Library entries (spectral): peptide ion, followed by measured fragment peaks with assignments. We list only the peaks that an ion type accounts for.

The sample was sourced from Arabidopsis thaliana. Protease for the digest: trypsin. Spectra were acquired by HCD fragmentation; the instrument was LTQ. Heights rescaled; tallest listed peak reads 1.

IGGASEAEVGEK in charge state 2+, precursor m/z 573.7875
129.102/0.534 = y1-H2O
130.086/0.231 = y1-NH3
143.118/0.455 = a2
147.113/0.588 = y1
171.113/0.766 = b2
228.134/0.702 = b3
333.176/0.338 = y3
432.245/0.291 = y4
632.323/0.357 = y6
761.367/0.231 = y7
848.398/0.506 = y8
976.457/0.371 = y10
1033.477/1.000 = y11
Match probability: 0.99

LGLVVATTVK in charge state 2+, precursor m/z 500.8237
129.102/1.000 = y1-H2O
130.086/0.388 = y1-NH3
143.118/0.369 = a2
147.113/0.728 = y1
171.113/0.412 = b2
284.196/0.399 = b3
347.228/0.194 = y3
519.313/0.255 = y5
618.381/0.591 = y6
717.450/0.356 = y7
Match probability: 0.99